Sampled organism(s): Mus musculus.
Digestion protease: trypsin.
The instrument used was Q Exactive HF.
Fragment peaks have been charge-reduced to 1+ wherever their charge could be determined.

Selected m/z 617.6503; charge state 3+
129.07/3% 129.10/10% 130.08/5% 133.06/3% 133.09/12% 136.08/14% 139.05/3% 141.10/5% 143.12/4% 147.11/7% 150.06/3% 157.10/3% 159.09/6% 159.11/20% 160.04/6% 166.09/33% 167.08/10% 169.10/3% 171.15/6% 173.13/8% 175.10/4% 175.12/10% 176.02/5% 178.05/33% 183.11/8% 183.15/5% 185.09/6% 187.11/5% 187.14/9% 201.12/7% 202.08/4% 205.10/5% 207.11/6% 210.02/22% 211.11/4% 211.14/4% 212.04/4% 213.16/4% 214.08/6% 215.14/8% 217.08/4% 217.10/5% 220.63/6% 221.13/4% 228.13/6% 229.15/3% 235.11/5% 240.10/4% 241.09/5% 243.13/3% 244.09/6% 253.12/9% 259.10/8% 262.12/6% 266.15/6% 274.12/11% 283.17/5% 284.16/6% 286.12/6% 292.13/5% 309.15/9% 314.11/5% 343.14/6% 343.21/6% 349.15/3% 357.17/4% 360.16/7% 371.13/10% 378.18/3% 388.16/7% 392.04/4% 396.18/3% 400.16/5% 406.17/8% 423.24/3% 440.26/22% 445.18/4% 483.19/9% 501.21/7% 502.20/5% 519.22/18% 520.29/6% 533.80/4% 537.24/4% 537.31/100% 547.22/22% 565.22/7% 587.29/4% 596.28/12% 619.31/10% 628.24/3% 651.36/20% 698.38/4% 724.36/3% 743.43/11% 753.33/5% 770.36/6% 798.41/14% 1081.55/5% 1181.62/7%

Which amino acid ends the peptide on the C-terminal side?
Arginine [R].

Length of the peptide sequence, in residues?
It contains 17 residues.

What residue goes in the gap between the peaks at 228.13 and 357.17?
Observed difference: 129.04. Matching residue: glutamate (E). Residue mass: 129.04.

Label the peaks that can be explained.
175.12 (y1) | 211.11 (b2-NH3) | 220.63 (y4 2+) | 228.13 (b2) | 266.15 (internal PPA) | 284.16 (internal VPS) | 309.15 (internal NPP) | 343.21 (y3) | 357.17 (b3) | 423.24 (y4-NH3) | 440.26 (y4) | 520.29 (y5-NH3) | 537.31 (y5) | 651.36 (y6) | 753.33 (b7-NH3) | 770.36 (b7) | 798.41 (y7) | 1081.55 (y10)

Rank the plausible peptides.
LNEQEGVPSVFNPPPAR
Probability: 0.99

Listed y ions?
y1, y3, y4, y5, y6, y7 and y10.

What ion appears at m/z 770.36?
At m/z 770.36 the ion is b7, which denotes the first 7 residues (LNEQEGV), charge 1+.

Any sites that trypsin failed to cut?
There are none.